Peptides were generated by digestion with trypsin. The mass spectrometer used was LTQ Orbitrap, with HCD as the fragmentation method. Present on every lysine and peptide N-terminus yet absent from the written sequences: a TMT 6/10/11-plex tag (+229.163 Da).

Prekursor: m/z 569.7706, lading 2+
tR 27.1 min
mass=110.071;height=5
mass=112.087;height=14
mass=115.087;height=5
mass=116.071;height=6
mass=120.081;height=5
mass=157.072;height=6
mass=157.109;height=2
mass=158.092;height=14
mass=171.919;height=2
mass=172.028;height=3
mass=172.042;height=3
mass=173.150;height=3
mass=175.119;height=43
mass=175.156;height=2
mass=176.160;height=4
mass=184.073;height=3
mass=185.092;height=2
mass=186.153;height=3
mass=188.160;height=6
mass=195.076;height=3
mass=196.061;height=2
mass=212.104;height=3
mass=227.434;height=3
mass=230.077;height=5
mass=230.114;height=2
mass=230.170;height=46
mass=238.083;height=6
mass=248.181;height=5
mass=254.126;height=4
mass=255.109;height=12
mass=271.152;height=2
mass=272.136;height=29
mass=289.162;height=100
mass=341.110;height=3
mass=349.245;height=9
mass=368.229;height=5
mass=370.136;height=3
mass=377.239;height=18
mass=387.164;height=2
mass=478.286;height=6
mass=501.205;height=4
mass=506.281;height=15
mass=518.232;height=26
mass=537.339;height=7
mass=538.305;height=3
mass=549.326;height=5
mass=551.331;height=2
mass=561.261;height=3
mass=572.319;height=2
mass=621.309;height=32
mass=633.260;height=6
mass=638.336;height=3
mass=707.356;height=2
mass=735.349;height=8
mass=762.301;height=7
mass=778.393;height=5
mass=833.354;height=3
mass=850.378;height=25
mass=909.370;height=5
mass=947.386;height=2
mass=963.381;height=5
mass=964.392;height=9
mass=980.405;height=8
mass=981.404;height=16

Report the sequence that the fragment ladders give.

The precursor at m/z 569.7706, charge 2+, has a neutral mass of 1137.527 Da.

y ions read from the C-terminal end; the starting point is water plus a proton (19.018):
y1 175.119: +156.101 = R
y2 289.162: +114.043 = N
y4 518.232: +229.070 = a mass that would fit D + N
y5 633.260: +115.028 = D
y6 762.301: +129.041 = E
Subtracting the last y ion from MH+: 376.23 = F with the terminal +229.16

Start at 1.007 (a proton) and follow the b series from the N-terminus:
b1 377.239: +376.232 = F with the terminal +229.16
b2 506.281: +129.042 = E
b3 621.309: +115.028 = D
b4 735.349: +114.040 = N
b5 850.378: +115.029 = D
Remaining mass between the last b ion and MH+ - H2O: 270.15 = a mass that would fit N + R

Spectrum assigned to FEDNDNR (calc. 1137.525 Da).

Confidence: 0.99
Ion assignments: 175.119 y1; 289.162 y2; 518.232 y4; 633.260 y5; 762.301 y6; 377.239 b1; 506.281 b2; 621.309 b3; 735.349 b4; 850.378 b5; 157.109 y1-18; 158.092 y1-17; 271.152 y2-18; 272.136 y2-17; 387.164 y3-17; 501.205 y4-17; 833.354 b5-17; 349.245 a1; 478.286 a2; 707.356 a4; 561.261 precursor-17^2; 230.077 internal DN; 112.087 R-17 immonium; 120.081 F immonium; 230.170 intact tag